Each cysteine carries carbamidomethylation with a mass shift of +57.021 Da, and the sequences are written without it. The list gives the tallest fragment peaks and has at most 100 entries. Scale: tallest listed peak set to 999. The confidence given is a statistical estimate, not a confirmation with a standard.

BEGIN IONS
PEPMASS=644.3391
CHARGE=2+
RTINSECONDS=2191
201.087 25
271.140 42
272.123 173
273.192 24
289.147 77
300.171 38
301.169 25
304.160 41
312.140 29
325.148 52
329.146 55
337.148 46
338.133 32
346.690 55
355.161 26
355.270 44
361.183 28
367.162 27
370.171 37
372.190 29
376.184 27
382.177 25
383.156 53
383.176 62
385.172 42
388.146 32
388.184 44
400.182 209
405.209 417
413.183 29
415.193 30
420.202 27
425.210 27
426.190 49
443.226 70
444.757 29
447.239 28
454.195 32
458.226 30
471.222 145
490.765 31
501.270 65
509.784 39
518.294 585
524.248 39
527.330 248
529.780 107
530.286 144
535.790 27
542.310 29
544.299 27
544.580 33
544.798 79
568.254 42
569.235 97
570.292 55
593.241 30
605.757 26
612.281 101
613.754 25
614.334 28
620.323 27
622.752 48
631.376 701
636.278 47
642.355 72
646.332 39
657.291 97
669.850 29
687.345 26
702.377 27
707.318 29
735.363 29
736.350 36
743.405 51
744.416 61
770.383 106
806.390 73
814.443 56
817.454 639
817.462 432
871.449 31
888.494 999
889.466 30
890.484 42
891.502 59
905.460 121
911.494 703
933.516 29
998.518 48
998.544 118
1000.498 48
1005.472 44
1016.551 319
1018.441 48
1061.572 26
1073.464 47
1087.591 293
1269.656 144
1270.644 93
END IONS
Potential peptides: {"AEAQAWLLTER": "99%"}
Mods: none | Error: +1.4 ppm | Bond coverage: 8 of 10 | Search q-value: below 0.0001 | Source protein: DNA recombination protein RmuC homolog (CCNA_00272, A0A0H3C465) | Position in protein: 35-45 | Residues the ladder does not order: A1-E2, E10-R11
Identified fragments:
b2 201.087
internal AQA 271.140
b3 272.123
internal WL 300.171
y2 304.160
internal EAQ 329.146
a4 372.190
b4-H2O 382.177
b4-NH3 383.156
y3-NH3 388.184
b4 400.182
y3 405.209
a5 443.226
y7 2+ 444.757
b5-NH3 454.195
b5 471.222
y4-NH3 501.270
y4 518.294
y9-NH3 2+ 535.790
y9 2+ 544.299
y5 631.376
b6 657.291
b7 770.383
y6 817.454
y7 888.494
y8-H2O 998.544
y8 1016.551
y9 1087.591

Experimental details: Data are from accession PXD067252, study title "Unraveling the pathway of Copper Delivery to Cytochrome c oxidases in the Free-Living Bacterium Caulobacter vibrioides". The sample analysed here came from Caulobacter vibrioides NA1000. Sample details: strain: NA1000; material: whole cells. Digested with trypsin. The instrument was timsTOF Pro.